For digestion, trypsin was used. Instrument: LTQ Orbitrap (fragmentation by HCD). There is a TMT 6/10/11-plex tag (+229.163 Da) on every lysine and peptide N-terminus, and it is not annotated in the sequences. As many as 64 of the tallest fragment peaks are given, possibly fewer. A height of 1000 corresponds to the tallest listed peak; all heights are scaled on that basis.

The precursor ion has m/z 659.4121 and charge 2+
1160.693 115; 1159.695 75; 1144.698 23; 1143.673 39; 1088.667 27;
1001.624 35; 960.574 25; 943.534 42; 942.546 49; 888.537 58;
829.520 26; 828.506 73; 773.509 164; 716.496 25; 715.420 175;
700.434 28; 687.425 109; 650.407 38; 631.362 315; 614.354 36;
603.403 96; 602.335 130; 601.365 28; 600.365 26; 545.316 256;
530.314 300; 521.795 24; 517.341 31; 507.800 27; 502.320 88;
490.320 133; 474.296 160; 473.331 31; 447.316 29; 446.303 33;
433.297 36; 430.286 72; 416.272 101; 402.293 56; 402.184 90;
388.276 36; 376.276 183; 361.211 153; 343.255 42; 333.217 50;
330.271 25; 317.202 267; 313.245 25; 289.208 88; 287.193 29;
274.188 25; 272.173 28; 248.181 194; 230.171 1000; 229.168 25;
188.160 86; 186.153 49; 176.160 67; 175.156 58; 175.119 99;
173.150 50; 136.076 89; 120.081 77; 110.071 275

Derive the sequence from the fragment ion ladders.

The precursor m/z of 659.4121 at charge 2+ translates to a neutral mass of 1316.810 Da.

From a start of water plus a proton (19.018), the y ions read from the C-terminal end:
y1 376.276: +357.258 = K(+229.16)
y2 490.320: +114.044 = N
y3 603.403: +113.083 = L/I
y4 716.496: +113.093 = L/I
y5 773.509: +57.013 = G
y6 888.537: +115.028 = possibly D
y7 1001.624: +113.087 = L/I
From the last y ion to the intact peptide (MH+): 316.19 = S with the terminal +229.16

b series, read from the N-terminus, starting from a proton (1.007):
b1 317.202: +316.195 = S with the terminal +229.16
b2 430.286: +113.084 = L/I
b3 545.316: +115.030 = possibly D
b4 602.335: +57.019 = G
b5 715.420: +113.085 = L/I
b6 828.506: +113.086 = L/I
b7 942.546: +114.040 = N
Between the last b ion and the whole peptide (MH+ - H2O): 357.26 = K(+229.16)

The steps fix SL(115.030 Da)GLLNK, where a mass stands for residues that they leave open. Mass does not tell L from I, so L stands for either.

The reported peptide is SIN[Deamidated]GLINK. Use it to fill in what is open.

115.030 = N[Deamidated] (calculated 115.027)
Calculated mass 1316.807 Da; observed 1316.810 Da.

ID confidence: very strong, 99%
Peak assignments: cleaved tag (230.171); b1+ (317.202); b3+ (545.316); y1+ (376.276); b5+ (715.420); y5+ (773.509); y2+ (490.320); b4+ (602.335); a5+ (687.425); y3+ (603.403); a1+ (289.208); b6+ (828.506); b2+ (430.286); y6+ (888.537); a2+ (402.293); b7+ (942.546); precursor-H2O++ (650.407); y7+ (1001.624); y4+ (716.496)